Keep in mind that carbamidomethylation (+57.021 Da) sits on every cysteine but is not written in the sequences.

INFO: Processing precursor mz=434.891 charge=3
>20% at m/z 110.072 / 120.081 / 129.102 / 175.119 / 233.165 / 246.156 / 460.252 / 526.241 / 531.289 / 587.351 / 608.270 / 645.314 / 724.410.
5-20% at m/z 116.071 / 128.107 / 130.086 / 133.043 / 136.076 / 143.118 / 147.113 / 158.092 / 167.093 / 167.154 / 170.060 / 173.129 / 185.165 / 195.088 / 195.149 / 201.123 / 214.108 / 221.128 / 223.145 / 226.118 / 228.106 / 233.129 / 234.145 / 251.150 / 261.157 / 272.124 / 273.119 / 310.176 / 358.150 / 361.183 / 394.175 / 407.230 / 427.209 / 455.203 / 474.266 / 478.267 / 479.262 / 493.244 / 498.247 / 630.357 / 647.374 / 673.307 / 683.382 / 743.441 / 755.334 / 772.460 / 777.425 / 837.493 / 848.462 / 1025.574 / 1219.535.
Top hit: PYGHAFVAGIDR
Conf.: almost certain
Alternative assignments: none
PTMs: none; Molecular formula: C60H87N17O16; Calculated mass: 1301.6517 Da; Backbone bonds with an ion: 6 of 11; Precursor neutral mass: 1301.651 Da; Order not shown by the fragments: P1-H4, G9-D11
Ion assignments: 120.081 = imm F, 175.119 = y1, 110.072 = imm H, 531.289 = y5, 526.241 = b5, 645.314 = a6, 460.252 = y4, 630.357 = y6, 673.307 = b6, 455.203 = b4, 228.106 = b4²⁺, 195.088 = internal GH, 136.076 = imm Y, 273.119 = y2-NH3, 158.092 = y1-NH3, 777.425 = y7, 167.093 = internal GH-CO, 848.462 = y8, 498.247 = a5, 427.209 = a4, 358.150 = internal YGH, 233.129 = a2

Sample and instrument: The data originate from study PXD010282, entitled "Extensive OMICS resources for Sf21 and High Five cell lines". Species in the dataset: Spodoptera frugiperda and Trichoplusia ni. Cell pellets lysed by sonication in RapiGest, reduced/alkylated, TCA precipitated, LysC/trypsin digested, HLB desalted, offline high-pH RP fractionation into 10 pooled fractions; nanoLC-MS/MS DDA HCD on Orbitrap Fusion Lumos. Experimental condition: strain: Sf21; material: cells; extract: tryptic peptides, high pH reversed-phase prefractionated; method: MaxQuant Andromeda peak list, HCD FTMS. Proteolysis: trypsin. Fragment m/z values are singly charged equivalents where a charge could be assigned, and as recorded otherwise.